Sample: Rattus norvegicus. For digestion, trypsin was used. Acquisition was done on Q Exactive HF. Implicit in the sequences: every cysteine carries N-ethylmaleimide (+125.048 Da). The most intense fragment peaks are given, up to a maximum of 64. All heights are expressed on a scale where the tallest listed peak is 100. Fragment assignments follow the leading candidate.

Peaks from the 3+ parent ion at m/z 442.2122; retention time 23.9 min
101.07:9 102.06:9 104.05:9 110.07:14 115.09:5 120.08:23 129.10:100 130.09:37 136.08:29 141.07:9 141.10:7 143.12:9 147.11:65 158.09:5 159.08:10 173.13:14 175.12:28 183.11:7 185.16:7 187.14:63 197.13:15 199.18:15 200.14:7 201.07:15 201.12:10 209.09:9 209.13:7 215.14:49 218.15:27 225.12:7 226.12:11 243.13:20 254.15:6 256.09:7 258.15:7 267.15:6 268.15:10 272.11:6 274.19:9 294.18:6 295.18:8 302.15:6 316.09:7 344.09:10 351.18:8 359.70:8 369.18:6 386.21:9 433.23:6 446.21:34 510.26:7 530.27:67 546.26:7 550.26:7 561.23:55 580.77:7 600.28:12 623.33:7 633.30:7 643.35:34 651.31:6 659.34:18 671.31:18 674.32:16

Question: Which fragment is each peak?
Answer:
- 129.10: y1-H2O
- 130.09: y1-NH3
- 136.08: imm(Y)
- 147.11: y1
- 200.14: y2-H2O
- 201.12: y2-NH3
- 218.15: y2
- 226.12: b2-NH3
- 446.21: y3
- 550.26: b5
- 561.23: y4
- 633.30: b6-H2O
- 651.31: b6
- 674.32: y5

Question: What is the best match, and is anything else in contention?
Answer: NKYSGTLDCAK, probability 99%